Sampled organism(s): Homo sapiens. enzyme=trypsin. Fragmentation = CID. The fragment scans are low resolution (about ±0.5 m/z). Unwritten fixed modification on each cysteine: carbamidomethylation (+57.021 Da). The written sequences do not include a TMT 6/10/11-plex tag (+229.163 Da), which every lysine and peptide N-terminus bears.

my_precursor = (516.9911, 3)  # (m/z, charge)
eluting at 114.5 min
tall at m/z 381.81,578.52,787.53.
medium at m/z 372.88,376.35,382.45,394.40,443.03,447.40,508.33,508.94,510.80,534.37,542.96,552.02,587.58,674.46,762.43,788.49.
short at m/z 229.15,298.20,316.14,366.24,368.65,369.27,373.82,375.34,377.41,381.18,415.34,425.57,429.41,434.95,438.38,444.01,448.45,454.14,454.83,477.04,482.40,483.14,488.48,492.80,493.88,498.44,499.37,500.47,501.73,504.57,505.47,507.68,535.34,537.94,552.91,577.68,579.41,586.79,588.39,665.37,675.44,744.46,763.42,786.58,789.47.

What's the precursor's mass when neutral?
1547.951 Da, found by subtracting 1.00728 from the m/z and multiplying the difference by 3.

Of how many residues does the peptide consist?
Peptide length = 10 residues.

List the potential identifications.
  AILFLPMSAK (99%)

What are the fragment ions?
y1 376.35, y2 447.40, y3 534.37, y4 665.37, y5 762.43, y5++ 381.81, y6++ 438.38, b4 674.46, b5 787.53, b5++ 394.40, b6++ 443.03, b7++ 508.33, b8++ 552.02, b9++ 587.58, b8-H2O++ 542.96, b9-H2O++ 578.52, y1 iso1 377.41, y2 iso1 448.45, y3 iso1 535.34, b4 iso1 675.44, y5 iso1 763.42, b5 iso1 788.49

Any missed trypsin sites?
None.

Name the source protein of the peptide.
Fibroblast growth factor 2 (FGF2, P09038), residues 278 to 287.

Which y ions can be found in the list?
y1, y2, y3, y4, y5 and y6.

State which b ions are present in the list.
b4, b5, b6, b7, b8 and b9.